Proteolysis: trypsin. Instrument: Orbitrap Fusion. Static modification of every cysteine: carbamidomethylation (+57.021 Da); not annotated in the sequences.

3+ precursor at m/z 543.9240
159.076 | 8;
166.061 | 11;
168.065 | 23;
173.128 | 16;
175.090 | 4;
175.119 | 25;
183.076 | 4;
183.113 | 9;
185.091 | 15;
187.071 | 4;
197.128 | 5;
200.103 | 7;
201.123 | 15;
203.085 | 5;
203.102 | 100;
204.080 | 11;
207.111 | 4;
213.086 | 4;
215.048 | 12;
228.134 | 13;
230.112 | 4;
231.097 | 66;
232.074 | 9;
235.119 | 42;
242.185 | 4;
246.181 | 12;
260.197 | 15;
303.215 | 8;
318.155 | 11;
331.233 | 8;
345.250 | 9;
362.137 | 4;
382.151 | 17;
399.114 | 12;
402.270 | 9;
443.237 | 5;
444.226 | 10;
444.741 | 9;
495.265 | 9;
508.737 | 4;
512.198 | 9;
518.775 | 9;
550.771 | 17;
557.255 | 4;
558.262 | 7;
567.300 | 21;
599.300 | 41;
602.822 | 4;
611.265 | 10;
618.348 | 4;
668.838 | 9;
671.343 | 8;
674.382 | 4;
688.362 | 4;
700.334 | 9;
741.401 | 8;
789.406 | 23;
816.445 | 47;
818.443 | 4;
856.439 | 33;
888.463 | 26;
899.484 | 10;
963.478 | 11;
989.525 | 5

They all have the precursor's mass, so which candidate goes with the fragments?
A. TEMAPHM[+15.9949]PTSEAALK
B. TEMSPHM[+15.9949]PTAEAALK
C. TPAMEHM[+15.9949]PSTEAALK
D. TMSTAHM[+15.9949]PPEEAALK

Option A, TEMAPHM[+15.9949]PTSEAALK.

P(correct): 99%
Fragment ions: {"203.102": "a2", "213.086": "b2-H2O", "231.097": "b2", "242.185": "y2-H2O", "260.197": "y2", "331.233": "y3", "362.137": "b3", "382.151": "int PHM[+15.9949]", "402.270": "y4", "518.775": "y10-CH4SO(2+)", "550.771": "y10(2+)", "557.255": "int PTSEAA", "567.300": "y11-CH4SO(2+)", "599.300": "y11(2+)", "618.348": "y6", "700.334": "y13(2+)", "816.445": "y8", "899.484": "y9-CH4SO", "963.478": "y9"}